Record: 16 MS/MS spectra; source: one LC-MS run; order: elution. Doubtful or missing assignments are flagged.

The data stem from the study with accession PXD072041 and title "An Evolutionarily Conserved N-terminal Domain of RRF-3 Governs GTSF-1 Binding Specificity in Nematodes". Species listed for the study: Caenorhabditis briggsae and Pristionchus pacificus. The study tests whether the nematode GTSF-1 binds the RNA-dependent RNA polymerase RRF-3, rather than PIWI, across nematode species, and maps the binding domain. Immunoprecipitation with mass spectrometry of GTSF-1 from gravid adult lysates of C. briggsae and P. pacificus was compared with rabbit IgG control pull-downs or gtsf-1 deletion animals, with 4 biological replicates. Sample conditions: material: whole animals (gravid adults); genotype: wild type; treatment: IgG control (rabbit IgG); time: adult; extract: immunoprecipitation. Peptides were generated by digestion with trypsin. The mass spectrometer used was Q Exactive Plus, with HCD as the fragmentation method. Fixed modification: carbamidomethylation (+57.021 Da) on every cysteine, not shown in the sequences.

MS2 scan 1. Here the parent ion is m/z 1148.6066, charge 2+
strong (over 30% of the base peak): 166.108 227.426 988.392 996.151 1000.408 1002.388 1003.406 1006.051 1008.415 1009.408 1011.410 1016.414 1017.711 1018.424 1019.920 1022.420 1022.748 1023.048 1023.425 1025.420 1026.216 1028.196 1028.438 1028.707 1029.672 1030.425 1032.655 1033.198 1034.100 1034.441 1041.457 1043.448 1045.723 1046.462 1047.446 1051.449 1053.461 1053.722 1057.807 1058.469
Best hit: no peptide assigned

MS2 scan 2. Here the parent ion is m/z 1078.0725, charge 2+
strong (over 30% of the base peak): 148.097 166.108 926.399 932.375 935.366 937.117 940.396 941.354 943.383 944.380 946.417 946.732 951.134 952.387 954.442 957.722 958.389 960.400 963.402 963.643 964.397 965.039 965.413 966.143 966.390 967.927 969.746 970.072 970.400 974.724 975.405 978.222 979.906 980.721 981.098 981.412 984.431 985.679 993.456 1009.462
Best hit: none found

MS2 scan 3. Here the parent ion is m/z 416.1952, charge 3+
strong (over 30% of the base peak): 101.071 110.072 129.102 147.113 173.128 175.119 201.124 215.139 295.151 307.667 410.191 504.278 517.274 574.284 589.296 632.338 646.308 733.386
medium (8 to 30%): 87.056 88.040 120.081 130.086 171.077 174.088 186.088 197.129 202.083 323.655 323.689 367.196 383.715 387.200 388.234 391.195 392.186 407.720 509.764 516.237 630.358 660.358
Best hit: QSTFHPDTGEK (0.85)
Annotation: 129.102 y1-H2O; 147.113 y1; 110.072 imm. H; 410.191 precursor-H2O 3+; 646.308 y6; 101.071 a1; 130.086 y1-NH3; 392.186 y7 2+; 88.040 imm. D; 323.655 y6 2+; 120.081 imm. F; 516.237 y9 2+

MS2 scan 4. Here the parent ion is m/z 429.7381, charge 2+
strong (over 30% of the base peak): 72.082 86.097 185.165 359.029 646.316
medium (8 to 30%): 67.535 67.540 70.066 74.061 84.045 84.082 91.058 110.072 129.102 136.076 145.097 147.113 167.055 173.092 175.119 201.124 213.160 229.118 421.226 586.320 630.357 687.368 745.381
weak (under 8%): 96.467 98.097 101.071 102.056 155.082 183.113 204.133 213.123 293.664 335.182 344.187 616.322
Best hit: LVDVNNGK (0.60)
Annotation: 86.097 imm. L/I; 185.165 a2; 72.082 imm. V; 646.316 y6; 129.102 y1-H2O; 84.082 imm. K-NH3; 213.160 b2; 421.226 precursor-NH3 2+; 147.113 y1; 745.381 y7; 204.133 y2

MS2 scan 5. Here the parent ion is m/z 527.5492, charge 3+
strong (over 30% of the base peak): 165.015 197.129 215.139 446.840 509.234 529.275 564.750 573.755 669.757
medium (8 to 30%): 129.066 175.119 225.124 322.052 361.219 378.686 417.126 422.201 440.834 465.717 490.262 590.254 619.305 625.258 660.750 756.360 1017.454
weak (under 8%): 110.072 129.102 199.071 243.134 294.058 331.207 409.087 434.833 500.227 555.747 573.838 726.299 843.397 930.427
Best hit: none found

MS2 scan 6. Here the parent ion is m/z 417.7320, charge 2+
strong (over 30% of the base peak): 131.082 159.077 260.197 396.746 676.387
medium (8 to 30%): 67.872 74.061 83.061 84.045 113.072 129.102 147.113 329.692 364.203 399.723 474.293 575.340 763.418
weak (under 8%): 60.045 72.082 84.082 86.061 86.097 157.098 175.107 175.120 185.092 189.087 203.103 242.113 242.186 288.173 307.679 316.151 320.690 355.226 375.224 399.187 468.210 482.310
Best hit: no reliable match

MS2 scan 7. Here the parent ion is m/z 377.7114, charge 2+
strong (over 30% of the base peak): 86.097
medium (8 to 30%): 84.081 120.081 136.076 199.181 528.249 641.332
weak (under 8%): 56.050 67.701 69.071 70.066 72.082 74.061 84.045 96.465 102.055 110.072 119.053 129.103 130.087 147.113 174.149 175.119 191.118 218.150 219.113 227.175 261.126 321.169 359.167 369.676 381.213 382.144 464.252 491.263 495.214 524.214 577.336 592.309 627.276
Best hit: no reliable match

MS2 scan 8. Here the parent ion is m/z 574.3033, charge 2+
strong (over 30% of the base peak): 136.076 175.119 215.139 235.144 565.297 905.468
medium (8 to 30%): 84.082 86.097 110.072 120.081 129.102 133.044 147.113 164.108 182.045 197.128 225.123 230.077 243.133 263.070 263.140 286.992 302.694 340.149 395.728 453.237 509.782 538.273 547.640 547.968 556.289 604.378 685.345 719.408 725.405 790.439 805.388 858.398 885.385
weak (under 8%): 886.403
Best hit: EIDADSTIKR (0.90)
Annotation: 565.297 precursor-H2O 2+; 215.139 a2; 905.468 y8; 175.119 y1; 719.408 y6; 453.237 y8 2+; 86.097 imm. L/I; 340.149 b3-H2O; 225.123 b2-H2O; 604.378 y5; 84.082 imm. K-NH3; 243.133 b2; 790.439 y7; 395.728 y7 2+; 509.782 y9 2+; 302.694 y5 2+

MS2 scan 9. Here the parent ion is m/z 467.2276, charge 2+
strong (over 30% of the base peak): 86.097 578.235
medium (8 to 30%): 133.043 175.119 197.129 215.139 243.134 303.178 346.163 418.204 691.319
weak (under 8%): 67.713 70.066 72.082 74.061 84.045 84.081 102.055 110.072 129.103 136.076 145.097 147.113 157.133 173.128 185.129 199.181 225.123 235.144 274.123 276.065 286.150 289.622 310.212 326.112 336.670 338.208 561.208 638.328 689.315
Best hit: ELICDQR (0.90)
Annotation: 86.097 imm. L/I; 578.235 y4; 215.139 a2; 303.178 y2; 691.319 y5; 243.134 b2; 346.163 y5 2+; 418.204 y3; 175.119 y1; 133.043 imm. C(cam); 225.123 b2-H2O; 289.622 y4 2+; 102.055 a1; 84.045 imm. E-H2O; 561.208 y4-NH3; 286.150 y2-NH3; 338.208 b3-H2O; 274.123 int(IC); 276.065 int(CD)

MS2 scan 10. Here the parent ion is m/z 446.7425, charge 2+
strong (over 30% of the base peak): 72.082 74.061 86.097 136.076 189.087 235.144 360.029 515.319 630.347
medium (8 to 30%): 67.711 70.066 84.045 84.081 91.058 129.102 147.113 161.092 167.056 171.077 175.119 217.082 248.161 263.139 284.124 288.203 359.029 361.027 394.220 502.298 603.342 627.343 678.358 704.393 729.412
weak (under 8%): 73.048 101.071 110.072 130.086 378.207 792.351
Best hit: YVDPAVTK (0.90)
Annotation: 136.076 imm. Y; 235.144 a2; 72.082 imm. V; 630.347 y6; 515.319 y5; 74.061 imm. T; 147.113 y1; 70.066 imm. P; 263.139 b2; 129.102 y1-H2O; 84.081 imm. K-NH3; 729.412 y7; 248.161 y2; 284.124 int(DPA); 130.086 y1-NH3

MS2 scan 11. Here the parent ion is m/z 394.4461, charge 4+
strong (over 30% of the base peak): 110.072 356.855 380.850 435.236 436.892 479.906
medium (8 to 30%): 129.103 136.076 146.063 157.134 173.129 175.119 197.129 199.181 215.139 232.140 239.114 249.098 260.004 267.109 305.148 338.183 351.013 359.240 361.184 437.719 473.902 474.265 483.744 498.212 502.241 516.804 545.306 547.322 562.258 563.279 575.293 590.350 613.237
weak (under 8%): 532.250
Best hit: HEWRPYRDPYR (0.90)
Annotation: 380.850 b8 3+; 110.072 imm. H; 435.236 y3; 479.906 y10 3+; 436.892 y9 3+; 483.744 y7 2+; 175.119 y1; 267.109 b2; 305.148 b4 2+; 239.114 a2; 249.098 b2-H2O; 562.258 b8-NH3 2+; 136.076 imm. Y; 338.183 y2; 532.250 y4-H2O

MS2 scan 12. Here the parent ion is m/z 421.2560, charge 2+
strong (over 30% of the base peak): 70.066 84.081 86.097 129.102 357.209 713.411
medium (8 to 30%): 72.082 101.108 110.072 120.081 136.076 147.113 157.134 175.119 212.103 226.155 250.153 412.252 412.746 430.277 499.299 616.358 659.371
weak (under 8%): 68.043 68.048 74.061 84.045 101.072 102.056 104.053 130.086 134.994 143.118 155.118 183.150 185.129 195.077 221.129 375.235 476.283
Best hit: KPWALAR (0.75)
Annotation: 84.081 imm. K-NH3; 86.097 imm. L/I; 713.411 y6; 357.209 y6 2+; 70.066 imm. P; 616.358 y5; 412.746 precursor-NH3 2+; 412.252 precursor-H2O 2+; 157.134 int(AL-CO); 175.119 y1; 101.108 a1; 226.155 b2; 430.277 y4; 185.129 int(AL)

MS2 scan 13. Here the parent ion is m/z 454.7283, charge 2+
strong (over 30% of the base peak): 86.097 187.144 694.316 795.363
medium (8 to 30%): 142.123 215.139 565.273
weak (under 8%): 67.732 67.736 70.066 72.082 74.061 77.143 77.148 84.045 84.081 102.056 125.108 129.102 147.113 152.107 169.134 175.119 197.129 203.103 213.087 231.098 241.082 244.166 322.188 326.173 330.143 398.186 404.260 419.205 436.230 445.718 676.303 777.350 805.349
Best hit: LTEENFR (0.98)
Annotation: 86.097 imm. L/I; 694.316 y5; 187.144 a2; 795.363 y6; 215.139 b2; 565.273 y4; 197.129 b2-H2O; 436.230 y3; 175.119 y1; 231.098 int(TE); 74.061 imm. T; 203.103 int(TE-CO); 676.303 y5-H2O; 102.056 imm. E; 445.718 precursor-H2O 2+; 84.045 imm. E-H2O; 213.087 int(TE-H2O); 777.350 y6-H2O; 322.188 y2; 398.186 y6 2+; 326.173 b3-H2O; 419.205 y3-NH3

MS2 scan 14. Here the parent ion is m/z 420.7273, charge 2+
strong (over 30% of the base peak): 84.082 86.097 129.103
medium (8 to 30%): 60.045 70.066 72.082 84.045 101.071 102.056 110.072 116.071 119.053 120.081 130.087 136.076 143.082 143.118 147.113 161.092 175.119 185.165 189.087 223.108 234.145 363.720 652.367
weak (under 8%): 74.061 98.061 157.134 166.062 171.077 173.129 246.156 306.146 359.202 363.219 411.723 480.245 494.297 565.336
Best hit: STSAFLSK (0.90)
Annotation: 86.097 imm. L/I; 129.103 y1-H2O; 84.082 imm. K-NH3; 147.113 y1; 161.092 a2; 652.367 y6; 189.087 b2; 120.081 imm. F; 60.045 a1; 130.087 y1-NH3; 234.145 y2; 171.077 b2-H2O; 411.723 precursor-H2O 2+; 565.336 y5; 74.061 imm. T; 306.146 int(SAF); 494.297 y4

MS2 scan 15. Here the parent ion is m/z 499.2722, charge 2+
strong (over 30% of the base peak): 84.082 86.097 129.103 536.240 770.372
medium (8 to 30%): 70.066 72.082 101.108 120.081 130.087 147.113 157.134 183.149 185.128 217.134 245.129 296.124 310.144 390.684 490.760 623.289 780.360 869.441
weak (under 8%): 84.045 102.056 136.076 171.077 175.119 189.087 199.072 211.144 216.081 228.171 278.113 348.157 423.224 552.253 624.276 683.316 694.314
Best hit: KVFAEFEK (0.75)
Annotation: 129.103 y1-H2O; 84.082 imm. K-NH3; 770.372 y6; 869.441 y7; 490.760 precursor-NH3 2+; 147.113 y1; 120.081 imm. F; 101.108 a1; 72.082 imm. V; 130.087 y1-NH3; 102.056 imm. E; 423.224 y3; 228.171 b2; 211.144 b2-NH3; 84.045 imm. E-H2O; 348.157 int(FAE)

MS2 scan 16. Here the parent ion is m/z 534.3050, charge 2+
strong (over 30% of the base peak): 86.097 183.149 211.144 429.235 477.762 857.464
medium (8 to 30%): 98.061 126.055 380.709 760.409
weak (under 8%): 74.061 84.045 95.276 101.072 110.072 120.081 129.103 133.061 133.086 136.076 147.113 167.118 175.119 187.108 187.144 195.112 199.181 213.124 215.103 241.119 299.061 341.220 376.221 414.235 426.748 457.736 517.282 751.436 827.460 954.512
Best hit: IPPPVNQFR (0.70)
Annotation: 477.762 y8 2+; 857.464 y7; 429.235 y7 2+; 183.149 a2; 86.097 imm. L/I; 211.144 b2; 760.409 y6; 380.709 y6 2+; 120.081 imm. F; 195.112 int(PP); 175.119 y1; 954.512 y8; 101.072 imm. Q; 167.118 int(PP-CO); 84.045 imm. Q-NH3